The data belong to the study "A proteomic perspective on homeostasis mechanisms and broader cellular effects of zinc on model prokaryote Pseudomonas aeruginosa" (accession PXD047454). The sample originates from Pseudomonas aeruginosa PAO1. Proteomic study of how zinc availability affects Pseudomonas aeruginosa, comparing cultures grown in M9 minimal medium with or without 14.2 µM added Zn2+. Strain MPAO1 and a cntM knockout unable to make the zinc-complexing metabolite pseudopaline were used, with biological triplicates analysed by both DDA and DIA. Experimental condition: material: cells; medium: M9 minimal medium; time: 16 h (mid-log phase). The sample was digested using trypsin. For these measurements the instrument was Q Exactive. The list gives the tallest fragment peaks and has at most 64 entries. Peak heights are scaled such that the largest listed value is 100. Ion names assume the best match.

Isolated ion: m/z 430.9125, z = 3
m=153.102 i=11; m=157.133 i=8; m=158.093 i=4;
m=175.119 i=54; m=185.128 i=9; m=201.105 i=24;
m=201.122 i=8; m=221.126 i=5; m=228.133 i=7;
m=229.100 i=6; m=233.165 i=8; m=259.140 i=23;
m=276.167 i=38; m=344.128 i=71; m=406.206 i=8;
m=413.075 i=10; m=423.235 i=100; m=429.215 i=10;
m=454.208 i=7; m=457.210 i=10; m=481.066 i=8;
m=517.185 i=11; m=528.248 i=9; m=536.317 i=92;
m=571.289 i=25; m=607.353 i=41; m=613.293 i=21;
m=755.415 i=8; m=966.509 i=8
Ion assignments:
ion	m/z
IA-28 internal	157.133
y1-17	158.093
y1	175.119
IA internal	185.128
PM-28 internal	201.105
PM internal	229.100
y2-17	259.140
y2	276.167
PMD internal	344.128
y3-17	406.206
y3	423.235
PMDI internal	457.210
PMDIA internal	528.248
y4	536.317
b5	571.289
y5	607.353
b7	755.415
y8	966.509
Candidate: VKPMDIALFTR
Certainty: 99%
Modified residues: none; Formula: C59H99N15O15S; Calculated monoisotopic mass: 1289.7166 Da; Bonds covered: 7 of 10; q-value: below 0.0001; Neutral mass: 1289.716 Da; Order not shown by the fragments: V1-P3, M4-D5